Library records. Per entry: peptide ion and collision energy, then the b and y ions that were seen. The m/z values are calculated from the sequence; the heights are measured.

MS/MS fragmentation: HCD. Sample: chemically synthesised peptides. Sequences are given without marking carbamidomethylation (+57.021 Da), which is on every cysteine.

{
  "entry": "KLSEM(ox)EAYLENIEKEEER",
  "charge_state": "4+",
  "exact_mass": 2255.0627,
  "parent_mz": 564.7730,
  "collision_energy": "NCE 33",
  "peakList": [[175.119, 380, "y1"], [242.186, 100, "b2"], [303.152, 150, "b5(2+)"], [304.162, 300, "y2"], [329.218, 40, "b3"], [345.674, 40, "y5(2+)"], [367.673, 220, "b6(2+)"], [403.192, 40, "b7(2+)"], [410.196, 50, "y6(2+)"], [433.204, 110, "y3"], [458.261, 250, "b4"], [466.738, 80, "y7(2+)"], [523.759, 310, "y8(2+)"], [562.247, 230, "y4"], [588.281, 629, "y9(2+)"], [605.296, 260, "b5"], [644.823, 819, "y10(2+)"], [690.342, 290, "y5"], [726.354, 999, "y11(2+)"], [734.339, 509, "b6"], [761.873, 190, "y12(2+)"], [805.376, 230, "b7"], [819.384, 450, "y6"], [826.394, 40, "y13(2+)"], [932.468, 130, "y7"], [968.439, 70, "b8"], [1046.511, 160, "y8"], [1175.554, 100, "y9"]]
}

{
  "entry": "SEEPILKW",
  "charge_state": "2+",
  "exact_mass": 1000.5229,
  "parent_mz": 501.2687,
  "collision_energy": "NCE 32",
  "peakList": [[205.097, 90, "y1"], [217.082, 999, "b2"], [328.710, 180, "y5(2+)"], [333.192, 460, "y2"], [346.124, 130, "b3"], [443.177, 30, "b4"], [446.276, 230, "y3"], [556.261, 30, "b5"], [559.360, 70, "y4"], [656.413, 539, "y5"], [669.345, 30, "b6"], [785.456, 120, "y6"]]
}

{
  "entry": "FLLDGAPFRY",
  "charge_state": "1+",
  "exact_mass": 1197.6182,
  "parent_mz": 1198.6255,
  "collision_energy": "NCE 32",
  "peakList": [[261.160, 30, "b2"], [338.182, 10, "y2"], [582.303, 60, "y4"], [617.329, 20, "b6"], [653.341, 20, "y5"], [710.362, 999, "y6"], [825.389, 30, "y7"], [1017.552, 50, "b9"]]
}

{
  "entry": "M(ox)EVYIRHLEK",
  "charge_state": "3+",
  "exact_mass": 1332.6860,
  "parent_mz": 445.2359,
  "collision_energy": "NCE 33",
  "peakList": [[147.113, 829, "y1"], [263.653, 30, "y4(2+)"], [276.155, 250, "y2"], [277.085, 110, "b2"], [341.703, 110, "y5(2+)"], [376.154, 100, "b3"], [389.239, 150, "y3"], [398.245, 250, "y6(2+)"], [404.705, 50, "b6(2+)"], [473.234, 30, "b7(2+)"], [479.777, 999, "y7(2+)"], [526.298, 170, "y4"], [529.311, 529, "y8(2+)"], [593.833, 170, "y9(2+)"], [682.399, 150, "y5"], [795.484, 150, "y6"], [808.402, 120, "b6"], [945.461, 20, "b7"], [958.547, 150, "y7"]]
}

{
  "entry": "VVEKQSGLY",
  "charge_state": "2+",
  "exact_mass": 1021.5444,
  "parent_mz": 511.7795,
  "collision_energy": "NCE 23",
  "peakList": [[182.081, 490, "y1"], [199.144, 440, "b2"], [295.165, 60, "y2"], [328.187, 40, "b3"], [352.187, 20, "y3"], [364.701, 30, "b7(2+)"], [412.711, 10, "y7(2+)"], [421.243, 80, "b8(2+)"], [439.219, 20, "y4"], [462.245, 70, "y8(2+)"], [567.277, 20, "y5"], [584.340, 20, "b5"], [671.372, 40, "b6"], [695.372, 120, "y6"], [728.394, 190, "b7"], [824.415, 999, "y7"], [841.478, 559, "b8"], [923.483, 110, "y8"]]
}